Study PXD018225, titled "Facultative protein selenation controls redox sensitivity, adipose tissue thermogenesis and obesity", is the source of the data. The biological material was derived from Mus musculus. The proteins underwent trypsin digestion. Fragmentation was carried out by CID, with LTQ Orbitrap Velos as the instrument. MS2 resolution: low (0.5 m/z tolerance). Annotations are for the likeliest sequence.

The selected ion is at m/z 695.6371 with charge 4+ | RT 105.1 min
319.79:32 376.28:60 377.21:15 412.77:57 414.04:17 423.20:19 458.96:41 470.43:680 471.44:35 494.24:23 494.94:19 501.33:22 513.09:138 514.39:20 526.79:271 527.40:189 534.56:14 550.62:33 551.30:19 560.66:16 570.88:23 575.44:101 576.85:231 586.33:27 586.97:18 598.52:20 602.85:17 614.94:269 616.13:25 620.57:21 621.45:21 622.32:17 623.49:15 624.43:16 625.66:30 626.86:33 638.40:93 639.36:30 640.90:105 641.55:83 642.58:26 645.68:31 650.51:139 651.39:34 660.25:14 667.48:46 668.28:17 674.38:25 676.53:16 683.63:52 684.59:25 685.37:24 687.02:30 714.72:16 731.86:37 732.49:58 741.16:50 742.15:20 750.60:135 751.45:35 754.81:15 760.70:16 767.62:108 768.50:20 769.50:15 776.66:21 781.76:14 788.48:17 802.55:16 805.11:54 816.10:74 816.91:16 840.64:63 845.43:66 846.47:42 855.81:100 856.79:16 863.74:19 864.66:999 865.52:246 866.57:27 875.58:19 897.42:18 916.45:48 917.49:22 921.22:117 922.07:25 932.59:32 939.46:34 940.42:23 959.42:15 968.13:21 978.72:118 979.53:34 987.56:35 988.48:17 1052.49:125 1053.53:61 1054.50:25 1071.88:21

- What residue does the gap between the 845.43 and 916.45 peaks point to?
  Spacing 71.02 -> alanine (A), residue mass 71.04.

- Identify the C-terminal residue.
  Lysine, i.e. K.

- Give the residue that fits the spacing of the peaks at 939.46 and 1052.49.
  Measured gap 113.03 versus residue mass 113.08: a match to leucine or isoleucine (L/I).

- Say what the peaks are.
  y1+ at 376.28; y2+ at 513.09; y5+ at 845.43; y6+ at 916.45; y7+ at 987.56; y10++ at 614.94; y11++ at 650.51; y13++ at 750.60; y14++ at 816.10; y15++ at 864.66; y15+++ at 576.85; y16++ at 921.22; y17++ at 978.72; b3+ at 501.33; b4+ at 638.40; b6+ at 939.46; b6++ at 470.43; b7+ at 1052.49; b7++ at 526.79; b8++ at 575.44; b9++ at 640.90; b12-H2O++ at 767.62; y1+ iso1 at 377.21; b4+ iso1 at 639.36; y5+ iso1 at 846.47; y6+ iso1 at 917.49; b6+ iso1 at 940.42; y7+ iso1 at 988.48; b7+ iso1 at 1053.53

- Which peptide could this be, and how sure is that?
  (tmt)-LASHWDLPMLSAGALAAGFQHK(tmt)
P(correct): 99%

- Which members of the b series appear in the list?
  b3, b4, b6, b7, b8 and b9.

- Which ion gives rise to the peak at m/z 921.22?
  Assignment for m/z 921.22: y16++, i.e. the last 16 residues (LPMLSAGALAAGFQHK), charge 2+.

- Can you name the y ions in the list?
  y1, y2, y5, y6, y7, y10, y11, y13, y14, y15, y16 and y17.

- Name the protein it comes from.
  Atrial natriuretic peptide receptor 3 (Npr3, P70180), residues 141 to 162.